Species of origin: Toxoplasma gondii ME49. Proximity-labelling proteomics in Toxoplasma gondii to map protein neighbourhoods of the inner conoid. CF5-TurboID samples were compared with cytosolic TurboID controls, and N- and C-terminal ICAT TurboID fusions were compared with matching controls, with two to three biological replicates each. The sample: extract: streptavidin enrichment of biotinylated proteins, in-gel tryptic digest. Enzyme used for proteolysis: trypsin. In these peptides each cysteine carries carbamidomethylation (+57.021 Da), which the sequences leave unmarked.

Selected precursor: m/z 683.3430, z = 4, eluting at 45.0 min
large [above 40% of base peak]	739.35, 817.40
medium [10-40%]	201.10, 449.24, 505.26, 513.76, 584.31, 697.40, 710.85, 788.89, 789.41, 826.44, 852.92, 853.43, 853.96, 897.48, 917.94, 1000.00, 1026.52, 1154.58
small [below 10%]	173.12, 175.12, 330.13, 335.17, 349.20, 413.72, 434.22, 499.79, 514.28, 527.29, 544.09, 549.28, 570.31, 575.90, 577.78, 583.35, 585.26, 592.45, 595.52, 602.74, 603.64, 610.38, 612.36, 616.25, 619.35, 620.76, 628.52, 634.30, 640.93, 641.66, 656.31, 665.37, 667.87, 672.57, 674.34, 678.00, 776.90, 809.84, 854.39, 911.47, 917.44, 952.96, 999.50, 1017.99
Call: RLEQGLEAEAGVGSSRVEEVEAVCR
Estimated probability: 99%
Modified residues: only the fixed ones | Chemical formula: C111H188N36O42S | Calculated monoisotopic mass: 2729.3403 Da | Precursor mass error: +1.0 ppm | Share of listed intensity explained: 63% | Backbone bonds with an ion: 13 of 24
Peak labels: 175.12 is y1+ | 330.13 is internal EAE | 349.20 is b6++ | 413.72 is b7++ | 434.22 is y3+ | 449.24 is b8++ | 513.76 is b9++ | 527.29 is b4+ | 549.28 is b10++ | 634.30 is y5+ | 697.40 is b6+ | 710.85 is y12++ | 739.35 is y13++ | 788.89 is y14++ | 817.40 is y15++ | 826.44 is b7+ | 852.92 is y16++ | 897.48 is b8+ | 917.44 is y17++ | 917.94 is y17++ isotope | 952.96 is y18++ | 999.50 is b19++ | 1000.00 is b19++ isotope | 1026.52 is b9+ | 1154.58 is b11+